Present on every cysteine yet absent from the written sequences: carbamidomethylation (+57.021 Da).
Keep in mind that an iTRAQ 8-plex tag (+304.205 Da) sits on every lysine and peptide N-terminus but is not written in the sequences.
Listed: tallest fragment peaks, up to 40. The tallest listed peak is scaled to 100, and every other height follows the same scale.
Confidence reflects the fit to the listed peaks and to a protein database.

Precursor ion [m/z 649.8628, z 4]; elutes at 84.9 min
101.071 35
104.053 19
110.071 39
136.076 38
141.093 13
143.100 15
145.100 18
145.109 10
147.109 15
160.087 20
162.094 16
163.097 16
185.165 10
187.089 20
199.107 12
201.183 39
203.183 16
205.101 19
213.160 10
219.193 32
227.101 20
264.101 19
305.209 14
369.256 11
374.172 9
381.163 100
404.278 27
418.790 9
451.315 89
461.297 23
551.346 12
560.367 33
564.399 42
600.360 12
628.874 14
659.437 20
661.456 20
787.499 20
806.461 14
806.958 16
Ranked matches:
1. VGVVQFSNDVFPEFYLK	90%
Modified residues: only the fixed ones
Chemical formula: C110[13C]14H186N26[15N]2O32
Calculated mass: 2595.4198 Da
Mass error: +0.9 ppm
Share of listed intensity explained: 37%
Bonds covered: 7 of 16
Protein match: Collagen alpha-3(VI) chain (COL6A3, P12111)
Protein positions: 1475-1491
Species: Homo sapiens
Stretches of unproven order: F6-Y15
Identified fragments:
Q immonium 101.07
Y immonium 136.08
intact tag 305.21
internal FPE 374.17
b1 404.28
y1 451.32
b2 461.30
b3 560.37
y2 564.40
b4 659.44
b5 787.50

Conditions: The sample derives from Homo sapiens. Protease used: trypsin. Run on Q Exactive.